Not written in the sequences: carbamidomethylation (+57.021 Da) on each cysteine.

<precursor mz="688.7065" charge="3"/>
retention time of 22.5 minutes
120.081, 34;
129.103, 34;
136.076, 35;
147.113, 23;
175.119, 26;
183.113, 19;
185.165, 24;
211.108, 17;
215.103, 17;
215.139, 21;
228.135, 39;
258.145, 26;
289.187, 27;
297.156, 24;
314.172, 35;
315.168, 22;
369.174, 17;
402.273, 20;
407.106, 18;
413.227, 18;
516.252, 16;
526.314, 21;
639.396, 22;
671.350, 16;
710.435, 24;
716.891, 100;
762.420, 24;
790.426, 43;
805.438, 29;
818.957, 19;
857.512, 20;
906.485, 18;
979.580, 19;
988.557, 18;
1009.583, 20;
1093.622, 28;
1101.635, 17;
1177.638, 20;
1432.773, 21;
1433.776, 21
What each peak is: y1 = 147.113 | y3 = 289.187 | y4 = 402.273 | y9 = 979.580 | y11 = 1093.622 | y15 = 1432.773 | y15^2 = 716.891 | y16^2 = 790.426 | b2 = 228.135 | b3 = 315.168 | y1-H2O = 129.103 | b2-NH3 = 211.108 | b3-H2O = 297.156 | b4-NH3 = 369.174 | int. SAV = 258.145 | imm(F) = 120.081 | y15+i = 1433.776
Ranking:
* LNSAVFPGGQGGPLMHVIAAK - 90%
PTMs: none
Elemental formula: C93H150N26O25S
Monoisotopic mass: 2063.0986 Da
Precursor mass error: -0.5 ppm
Matched intensity: 51%
Bond coverage: 9 of 20
From protein: Serine hydroxymethyltransferase 1 (glyA1, Q9KTG1)
Taxon: Vibrio cholerae
Residues the ladder does not order: L1-N2, A4-V5, P7-Q10, P13-V17
Probably co-isolated: VDVLLNGDKVDALAIITHR (3+), giving y1 = 175.119 | b2 = 215.103 | b3 = 314.172 | y3 = 413.227 | y4 = 526.314 | y5 = 639.396 | y6 = 710.435 | y9 = 1009.583

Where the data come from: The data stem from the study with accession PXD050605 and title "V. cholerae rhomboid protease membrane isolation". Derived from Vibrio cholerae O1 biovar El Tor str. N16961. Recorded for this sample: strain: N16961; material: membrane fraction; fraction: gel band 10. Proteins were subjected to digestion with trypsin. Measurements were performed with Orbitrap Fusion Lumos as the instrument.